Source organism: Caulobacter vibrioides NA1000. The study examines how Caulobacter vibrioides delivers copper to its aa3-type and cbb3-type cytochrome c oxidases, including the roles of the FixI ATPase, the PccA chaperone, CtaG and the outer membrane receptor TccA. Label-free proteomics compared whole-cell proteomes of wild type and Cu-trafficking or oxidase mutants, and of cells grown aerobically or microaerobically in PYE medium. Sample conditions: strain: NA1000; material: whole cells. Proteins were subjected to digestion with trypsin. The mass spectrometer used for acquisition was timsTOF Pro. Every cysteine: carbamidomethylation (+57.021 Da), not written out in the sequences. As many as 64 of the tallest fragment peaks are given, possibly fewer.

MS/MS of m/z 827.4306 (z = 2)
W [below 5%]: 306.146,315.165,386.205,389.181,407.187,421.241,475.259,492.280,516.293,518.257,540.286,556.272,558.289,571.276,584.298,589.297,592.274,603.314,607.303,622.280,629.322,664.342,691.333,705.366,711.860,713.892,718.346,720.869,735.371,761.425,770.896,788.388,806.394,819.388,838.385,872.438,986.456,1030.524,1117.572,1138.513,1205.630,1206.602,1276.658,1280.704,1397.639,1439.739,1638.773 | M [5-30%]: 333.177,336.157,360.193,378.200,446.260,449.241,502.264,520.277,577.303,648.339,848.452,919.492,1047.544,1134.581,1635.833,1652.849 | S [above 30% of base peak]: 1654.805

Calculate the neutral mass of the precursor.
Neutral mass = 2 × (m/z − 1.00728) = 1652.847 Da.

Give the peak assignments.
- y3+ +EGK, 333.18
- y4+ +L, 446.26
- y5+ +M, 577.30
- y6+ +A, 648.34
- y7+ +L, 761.43
- y8+ +S, 848.45
- y9+ +A, 919.49
- y10+ +Q, 1047.54
- y11+ +S, 1134.58
- y12+ +A, 1205.63
- y12++, 603.31
- y13+ +A, 1276.66
- y14+ +Y, 1439.74
- y15++ +T, 770.90
- b3+ +LTY, 378.20
- b4+ +A, 449.24
- b5+ +A, 520.28
- b6+ +S, 607.30
- b7+ +Q, 735.37
- b8+ +A, 806.39
- y3-H2O+, 315.17
- y10-NH3+, 1030.52
- y11-NH3+, 1117.57
- y14-NH3++, 711.86
- b3-H2O+, 360.19
- b5-H2O+, 502.26
- b6-H2O+, 589.30
- b7-NH3+, 718.35
- b8-H2O+, 788.39
- a5+, 492.28
- int YAA, 306.15
- int TYA, 336.16

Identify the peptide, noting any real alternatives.
LTYAASQASLAMLEGK (0.99)

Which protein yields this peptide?
dTDP-glucose 4,6-dehydratase (rfbB, A0A0H3CDX1), residues 39 to 54.

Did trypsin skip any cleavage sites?
There are none.